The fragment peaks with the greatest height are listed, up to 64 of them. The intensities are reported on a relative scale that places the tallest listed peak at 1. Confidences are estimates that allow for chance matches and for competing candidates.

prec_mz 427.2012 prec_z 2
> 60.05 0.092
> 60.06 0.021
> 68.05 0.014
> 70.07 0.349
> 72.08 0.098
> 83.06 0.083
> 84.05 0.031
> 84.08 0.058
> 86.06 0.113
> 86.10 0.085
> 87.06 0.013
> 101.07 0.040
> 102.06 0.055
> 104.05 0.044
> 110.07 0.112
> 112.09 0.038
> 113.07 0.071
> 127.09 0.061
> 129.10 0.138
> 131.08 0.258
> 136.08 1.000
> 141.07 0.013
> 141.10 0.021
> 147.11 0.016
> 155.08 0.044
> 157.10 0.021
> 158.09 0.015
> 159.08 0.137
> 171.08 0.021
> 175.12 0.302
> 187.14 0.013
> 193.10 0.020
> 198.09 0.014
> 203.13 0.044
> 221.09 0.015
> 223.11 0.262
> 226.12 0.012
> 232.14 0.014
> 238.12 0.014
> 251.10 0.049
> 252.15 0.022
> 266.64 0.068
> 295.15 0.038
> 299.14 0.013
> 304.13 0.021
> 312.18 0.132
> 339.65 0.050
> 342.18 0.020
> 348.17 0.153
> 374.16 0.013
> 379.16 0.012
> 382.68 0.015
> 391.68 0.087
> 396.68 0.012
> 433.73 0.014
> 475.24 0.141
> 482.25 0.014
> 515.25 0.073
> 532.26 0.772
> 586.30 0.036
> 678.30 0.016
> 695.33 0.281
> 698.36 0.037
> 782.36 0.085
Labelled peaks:
175.12	y1
312.18	y2
475.24	y3
532.26	y4
266.64	y4 2+
695.33	y5
348.17	y5 2+
782.36	y6
391.68	y6 2+
159.08	b2
379.16	b4
158.09	y1-NH3
295.15	y2-NH3
678.30	y5-NH3
339.65	y5-NH3 2+
382.68	y6-H2O 2+
141.07	b2-H2O
304.13	b3-H2O
131.08	a2
193.10	internal YG-CO
221.09	internal YG
223.11	internal SY-CO
251.10	internal SY
60.05	imm S
110.07	imm H
112.09	imm R-NH3
136.08	imm Y
Plausible peptides:
* ASYGYHR	almost certain, 99%
Modified residues: none
Elemental formula: C38H52N12O11
Calculated mass: 852.3879 Da
Intensity explained: 70%
Bonds covered: 6 of 6
Protein: Spectrin alpha chain, erythrocytic 1 (Spta1, P08032)
Protein positions: 366-372
Taxon: Mus musculus
Order not shown by the fragments: none

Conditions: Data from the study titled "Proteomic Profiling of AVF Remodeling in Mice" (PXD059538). Origin (species): Mus musculus. The sample: material: inferior vena cava tissue; time: postoperative day 7. Cleavage enzyme: trypsin. Tandem mass spectra were obtained on Q Exactive HF.